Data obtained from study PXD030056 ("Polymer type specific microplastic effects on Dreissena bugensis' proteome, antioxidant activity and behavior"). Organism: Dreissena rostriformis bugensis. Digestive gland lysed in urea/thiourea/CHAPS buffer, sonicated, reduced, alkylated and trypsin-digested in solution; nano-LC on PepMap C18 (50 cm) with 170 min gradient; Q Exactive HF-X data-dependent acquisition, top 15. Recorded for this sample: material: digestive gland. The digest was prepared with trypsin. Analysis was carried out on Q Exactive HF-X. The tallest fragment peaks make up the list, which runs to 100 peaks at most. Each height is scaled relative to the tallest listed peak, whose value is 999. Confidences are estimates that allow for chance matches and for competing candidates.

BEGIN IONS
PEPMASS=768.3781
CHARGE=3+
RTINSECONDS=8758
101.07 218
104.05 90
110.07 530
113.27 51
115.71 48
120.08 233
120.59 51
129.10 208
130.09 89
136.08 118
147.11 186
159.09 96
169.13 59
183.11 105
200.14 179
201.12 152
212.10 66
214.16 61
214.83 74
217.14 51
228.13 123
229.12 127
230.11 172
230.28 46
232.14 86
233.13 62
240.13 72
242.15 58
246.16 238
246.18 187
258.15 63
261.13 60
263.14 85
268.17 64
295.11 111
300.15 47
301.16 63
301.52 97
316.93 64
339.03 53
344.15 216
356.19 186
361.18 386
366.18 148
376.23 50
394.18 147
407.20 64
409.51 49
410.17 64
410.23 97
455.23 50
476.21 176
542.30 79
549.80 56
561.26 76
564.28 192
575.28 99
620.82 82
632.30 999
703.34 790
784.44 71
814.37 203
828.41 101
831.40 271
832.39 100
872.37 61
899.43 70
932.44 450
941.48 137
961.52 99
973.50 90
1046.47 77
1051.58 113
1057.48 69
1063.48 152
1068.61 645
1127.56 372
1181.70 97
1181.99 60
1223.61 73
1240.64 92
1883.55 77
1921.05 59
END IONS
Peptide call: IDDLEKNIADLMTQAGVDDRA 0.99
Modifications: none | Precursor error: +0.6 ppm | Precursor neutral mass: 2302.112 Da | Order not fixed by the main ion series: I1-D2, L4-N7, A9-D10, R20-A21
Ion assignments:
ion	m/z
Q immonium	101.07
M immonium	104.05
int. NI-CO	200.14
a2	201.12
int. TQ-H2O	212.10
int. NI	228.13
b2	229.12
int. TQ	230.11
int. EK-H2O	240.13
y2	246.16
int. EK	258.15
int. IAD	300.15
b3	344.15
int. QAGV	356.19
y3	361.18
y8-H2O^2+	407.20
y4	476.21
b10^2+	564.28
y5	575.28
b11^2+	620.82
y6	632.30
y7	703.34
y8-NH3	814.37
b7	828.41
y8	831.40
y9	932.44
b8	941.48
y10	1063.48
b10	1127.56
b11-NH3	1223.61
b11	1240.64